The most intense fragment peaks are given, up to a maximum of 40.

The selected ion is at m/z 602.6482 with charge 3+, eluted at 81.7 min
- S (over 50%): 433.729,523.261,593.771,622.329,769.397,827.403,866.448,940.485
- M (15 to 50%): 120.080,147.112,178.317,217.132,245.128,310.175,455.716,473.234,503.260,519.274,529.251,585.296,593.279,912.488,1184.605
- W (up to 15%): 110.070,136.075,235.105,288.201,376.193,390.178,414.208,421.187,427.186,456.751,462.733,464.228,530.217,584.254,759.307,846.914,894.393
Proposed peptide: LGVFHSADLPFVFNSR
ID confidence: very likely
Modified residues: none; Theoretical neutral mass: 1804.9261 Da; Bond coverage: 6 of 15; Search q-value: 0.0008; Neutral mass: 1804.923 Da
Peak identities:
m/z 110.07: immonium H
m/z 120.08: immonium F
m/z 217.13: int PF-CO
m/z 245.13: int PF
m/z 376.19: y(3)+
m/z 414.21: b(8)++
m/z 433.73: y(7)++
m/z 519.27: b(10)++
m/z 523.26: y(4)+
m/z 622.33: y(5)+
m/z 769.40: y(6)+
m/z 827.40: b(8)+
m/z 866.45: y(7)+
m/z 912.49: a(9)+
m/z 940.49: b(9)+
m/z 1184.61: b(11)+

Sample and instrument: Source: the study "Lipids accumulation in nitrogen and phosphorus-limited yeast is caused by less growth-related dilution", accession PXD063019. Species in the dataset: Yarrowia lipolytica and Rhodotorula toruloides. The sample: strain: IFO0880; material: cells; method: label-free data-dependent acquisition, Orbitrap Fusion Lumos. Protein cleavage by trypsin. Fragmentation type: HCD.